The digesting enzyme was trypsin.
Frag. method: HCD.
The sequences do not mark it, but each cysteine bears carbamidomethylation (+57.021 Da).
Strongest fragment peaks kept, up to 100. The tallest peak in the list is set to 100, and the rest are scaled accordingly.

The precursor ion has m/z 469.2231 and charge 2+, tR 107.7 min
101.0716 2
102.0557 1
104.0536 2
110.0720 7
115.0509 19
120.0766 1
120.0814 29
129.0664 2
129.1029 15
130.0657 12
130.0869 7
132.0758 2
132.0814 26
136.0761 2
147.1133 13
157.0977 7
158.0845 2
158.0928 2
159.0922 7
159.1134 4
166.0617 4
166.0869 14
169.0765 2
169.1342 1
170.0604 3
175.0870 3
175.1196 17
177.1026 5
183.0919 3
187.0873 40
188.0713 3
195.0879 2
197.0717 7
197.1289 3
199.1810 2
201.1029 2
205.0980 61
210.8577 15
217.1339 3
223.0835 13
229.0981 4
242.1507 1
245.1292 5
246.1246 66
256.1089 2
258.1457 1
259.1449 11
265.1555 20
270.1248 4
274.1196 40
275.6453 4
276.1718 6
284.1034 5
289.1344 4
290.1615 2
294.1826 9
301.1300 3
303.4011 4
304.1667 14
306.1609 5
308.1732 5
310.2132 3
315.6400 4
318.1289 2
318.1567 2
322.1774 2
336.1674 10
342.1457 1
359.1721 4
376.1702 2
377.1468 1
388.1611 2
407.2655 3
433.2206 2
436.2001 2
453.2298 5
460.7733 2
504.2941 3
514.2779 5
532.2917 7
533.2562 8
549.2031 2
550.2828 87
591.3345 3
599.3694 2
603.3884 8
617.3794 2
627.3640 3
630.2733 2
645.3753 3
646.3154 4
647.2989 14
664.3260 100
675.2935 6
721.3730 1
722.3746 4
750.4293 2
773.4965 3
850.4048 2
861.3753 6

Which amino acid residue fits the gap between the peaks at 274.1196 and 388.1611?
The gap comes to 114.0415. The residue that fits is asparagine (N), residue mass 114.0429.

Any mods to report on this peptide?
Negative.

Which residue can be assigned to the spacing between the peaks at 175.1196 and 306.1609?
That is a gap of 131.0413, so it matches methionine (M) (residue mass 131.0405).

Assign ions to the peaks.
y1 +R at 175.1196 | y2 +M at 306.1609 | y3 +F at 453.2298 | y4 +P at 550.2828 | y4++ at 275.6453 | y5 +N at 664.3260 | y6 +W at 850.4048 | b2 +SW at 274.1196 | b3 +N at 388.1611 | y1-NH3 at 158.0928 | y2-NH3 at 289.1344 | y3-NH3 at 436.2001 | y4-NH3 at 533.2562 | y5-NH3 at 647.2989 | b2-H2O at 256.1089 | a2 at 246.1246 | int PF-CO at 217.1339 | int PF at 245.1292 | int WN at 301.1300 | int NPF at 359.1721 | int PFM at 376.1702 | Imm-M at 104.0536 | Imm-F at 120.0814 | Imm-W at 159.0922

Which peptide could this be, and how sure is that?
SWNPFMR
Assignment confidence: confident
Other contenders: none

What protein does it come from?
hydroxyacylglutathione hydrolase (CG4365-RC, H1UUD4), residues 322 to 328 (other genes whose proteins hold it: 1).

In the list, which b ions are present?
b2 and b3.

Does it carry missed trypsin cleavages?
Missed sites: 0.

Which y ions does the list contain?
y1, y2, y3, y4, y5 and y6.